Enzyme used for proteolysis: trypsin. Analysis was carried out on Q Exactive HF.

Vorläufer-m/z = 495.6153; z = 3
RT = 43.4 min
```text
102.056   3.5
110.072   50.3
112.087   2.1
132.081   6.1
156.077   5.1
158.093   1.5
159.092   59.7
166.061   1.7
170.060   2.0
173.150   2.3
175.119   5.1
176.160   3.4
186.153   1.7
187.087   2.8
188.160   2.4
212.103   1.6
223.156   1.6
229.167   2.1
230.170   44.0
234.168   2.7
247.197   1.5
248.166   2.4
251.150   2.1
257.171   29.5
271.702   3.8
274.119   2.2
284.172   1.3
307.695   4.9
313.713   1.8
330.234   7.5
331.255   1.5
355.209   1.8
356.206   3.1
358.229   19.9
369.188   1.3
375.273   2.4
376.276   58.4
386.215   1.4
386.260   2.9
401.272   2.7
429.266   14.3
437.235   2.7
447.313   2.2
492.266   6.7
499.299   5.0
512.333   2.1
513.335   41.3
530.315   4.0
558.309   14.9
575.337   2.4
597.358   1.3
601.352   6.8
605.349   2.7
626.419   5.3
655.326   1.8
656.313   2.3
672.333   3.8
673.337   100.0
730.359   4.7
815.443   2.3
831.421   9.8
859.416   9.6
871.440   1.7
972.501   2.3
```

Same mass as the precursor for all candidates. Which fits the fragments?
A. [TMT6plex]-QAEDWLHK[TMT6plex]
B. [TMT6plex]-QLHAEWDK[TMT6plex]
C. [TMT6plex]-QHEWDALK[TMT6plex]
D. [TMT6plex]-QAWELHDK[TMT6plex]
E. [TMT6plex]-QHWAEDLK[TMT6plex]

A, namely [TMT6plex]-QAEDWLHK[TMT6plex].

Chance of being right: 0.99
Interpreted peaks:
102.056  Imm-E
110.072  Imm-H
159.092  Imm-W
223.156  internal LH-CO
230.170  intact tag
251.150  internal LH
257.171  y2 2+
313.713  y3 2+
330.234  a1
358.229  b1
376.276  y1
401.272  a2
429.266  b2
513.335  y2
530.315  a3
558.309  b3
626.419  y3
655.326  b4-H2O
656.313  b4-NH3
673.337  b4
831.421  a5
859.416  b5
972.501  b6